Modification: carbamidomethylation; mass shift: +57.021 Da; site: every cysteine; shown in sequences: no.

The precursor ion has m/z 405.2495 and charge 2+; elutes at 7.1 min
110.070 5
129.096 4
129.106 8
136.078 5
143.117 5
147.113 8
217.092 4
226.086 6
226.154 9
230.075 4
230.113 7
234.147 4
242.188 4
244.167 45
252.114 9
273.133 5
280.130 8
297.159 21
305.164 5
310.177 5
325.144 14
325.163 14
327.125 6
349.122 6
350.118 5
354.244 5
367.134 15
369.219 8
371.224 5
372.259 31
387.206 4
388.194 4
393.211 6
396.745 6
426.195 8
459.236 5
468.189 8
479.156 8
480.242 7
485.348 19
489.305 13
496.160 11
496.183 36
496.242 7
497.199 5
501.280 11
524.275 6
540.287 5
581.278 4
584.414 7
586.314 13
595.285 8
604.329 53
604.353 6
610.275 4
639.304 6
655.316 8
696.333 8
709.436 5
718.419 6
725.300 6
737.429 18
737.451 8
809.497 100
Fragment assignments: 147.113 -> y1+ | 244.167 -> y2+ | 372.259 -> y3+ | 485.348 -> y4+ | 584.414 -> y5+ | 226.086 -> b2+ | 325.144 -> b3+ | 226.154 -> y2-H2O+ | 297.159 -> a3+
Call: [Gln->pyro-Glu]-QNVLKPK
Chance of being right: 0.99
Elemental formula: C37H64N10O10; Error: +4.6 ppm; Explained intensity: 23%; Bonds covered: 5 of 6; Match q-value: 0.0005; Neutral mass: 808.484 Da

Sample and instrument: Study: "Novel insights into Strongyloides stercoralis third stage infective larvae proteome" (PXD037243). Sample from Strongyloides stercoralis. Experimental condition: material: infective third-stage larvae (iL3); time: 3 days agar plate culture; extract: RapiGest SF in TEAB lysate, tryptic digest. Peptides were produced with trypsin as the protease. Instrument = TripleTOF 5600.